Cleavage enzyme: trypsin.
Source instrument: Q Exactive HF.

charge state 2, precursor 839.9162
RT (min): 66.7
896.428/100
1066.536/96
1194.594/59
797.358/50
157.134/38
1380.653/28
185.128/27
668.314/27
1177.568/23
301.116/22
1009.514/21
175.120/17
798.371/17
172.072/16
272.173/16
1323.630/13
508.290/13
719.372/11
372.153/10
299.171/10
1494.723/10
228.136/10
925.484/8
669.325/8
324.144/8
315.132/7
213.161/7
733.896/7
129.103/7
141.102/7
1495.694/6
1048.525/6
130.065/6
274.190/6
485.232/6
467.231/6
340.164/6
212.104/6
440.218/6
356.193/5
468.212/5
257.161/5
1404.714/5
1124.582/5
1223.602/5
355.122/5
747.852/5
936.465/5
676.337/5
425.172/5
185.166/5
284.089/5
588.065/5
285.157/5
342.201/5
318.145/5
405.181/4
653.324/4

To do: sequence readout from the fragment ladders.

Charge 2+ and m/z 839.9162 put the neutral mass of the precursor at 1677.818 Da.

The y ladder begins at 19.018 (water plus a proton) and is read from the C-terminus:
y1 175.120: +156.102 = R
y2 274.190: +99.070 = V
y4 508.290: +234.100 = a gap that may be A + Y, or F + S, or H + P (this step gives no order)
y5 668.314: +160.024 = C(+57.02)
y6 797.358: +129.044 = E
y7 896.428: +99.070 = V
y8 1009.514: +113.086 = L/I
y9 1066.536: +57.022 = G
y10 1194.594: +128.058 = Q
y11 1323.630: +129.036 = E
y12 1380.653: +57.023 = G
Step from the last y ion to MH+: 298.17 = a stretch of undetermined residues

From a start of one proton (1.007), the b ions read from the N-terminal end:
b2 185.128: +184.121 = a gap that may be A + L/I (this step gives no order)
b3 299.171: +114.043 = N
b4 356.193: +57.022 = G
b5 485.232: +129.039 = E

What the steps support is [184.121 Da]NGEQGLVEC[+57.0215][234.100 Da]VR; they leave the rest open. Each L may be isoleucine.

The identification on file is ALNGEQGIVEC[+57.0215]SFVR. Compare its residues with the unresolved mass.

- AL: calculated 184.121, observed 184.121
- SF: calculated 234.100, observed 234.100
The whole peptide comes to 1677.814 Da, against 1677.818 measured.

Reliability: 0.99
Annotation: 157.134 (a2) | 172.072 (internal NG) | 175.120 (y1) | 185.128 (b2) | 185.166 (internal IV-CO) | 213.161 (internal IV) | 228.136 (internal LN) | 257.161 (y2-NH3) | 274.190 (y2) | 285.157 (internal LNG) | 299.171 (b3) | 301.116 (internal NGE) | 315.132 (internal GEQ) | 342.201 (internal IVE) | 356.193 (b4) | 372.153 (internal GEQG) | 467.231 (b5-H2O) | 468.212 (b5-NH3) | 485.232 (b5) | 508.290 (y4) | 653.324 (y11-H2O^2+) | 668.314 (y5) | 747.852 (y13^2+) | 797.358 (y6) | 896.428 (y7) | 1009.514 (y8) | 1048.525 (y9-H2O) | 1066.536 (y9) | 1177.568 (y10-NH3) | 1194.594 (y10) | 1323.630 (y11) | 1380.653 (y12) | 1494.723 (y13)